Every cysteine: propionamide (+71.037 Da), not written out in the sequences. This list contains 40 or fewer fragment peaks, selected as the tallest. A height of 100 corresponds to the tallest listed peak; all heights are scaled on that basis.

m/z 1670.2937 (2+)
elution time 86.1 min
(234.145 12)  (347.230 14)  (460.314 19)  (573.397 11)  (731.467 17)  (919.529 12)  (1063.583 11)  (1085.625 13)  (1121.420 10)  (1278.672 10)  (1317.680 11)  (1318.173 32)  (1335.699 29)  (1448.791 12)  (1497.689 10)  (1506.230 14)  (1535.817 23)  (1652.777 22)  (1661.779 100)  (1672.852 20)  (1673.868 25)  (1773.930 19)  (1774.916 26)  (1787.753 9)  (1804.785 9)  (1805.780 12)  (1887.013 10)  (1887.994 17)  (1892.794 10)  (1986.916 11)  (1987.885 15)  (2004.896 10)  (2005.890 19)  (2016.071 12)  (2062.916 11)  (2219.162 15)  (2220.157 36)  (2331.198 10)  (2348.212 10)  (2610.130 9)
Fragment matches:
234.145 y2
347.230 y3
460.314 y4
573.397 y5
731.467 y7
919.529 y9
1063.583 y11
1121.420 b9
1278.672 y14
1317.680 y26^2
1335.699 y15
1448.791 y16
1535.817 y17
1661.779 prec-NH3^2
1672.852 y18
1673.868 y18 iso1
1773.930 y19
1787.753 b15-NH3
1804.785 b15
1805.780 b15 iso1
1887.013 y20
1987.885 b17-NH3
2004.896 b17
2005.890 b17 iso1
2219.162 y23
2220.157 y23 iso1
Matches:
1. EAESCDCLQGFQLTHSLGGGTGSGMGTLLISK, 50%
2. EAESCDCLQGFQLTHSLGGGTGSGMGTLLLSK, 50%
I/L variants: identical fragment masses.

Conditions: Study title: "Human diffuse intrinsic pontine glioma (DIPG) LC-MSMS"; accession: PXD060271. The biological source of the sample is Homo sapiens. Digestion: trypsin. The peptide ions were fragmented by HCD; the mass spectrometer was Q Exactive HF.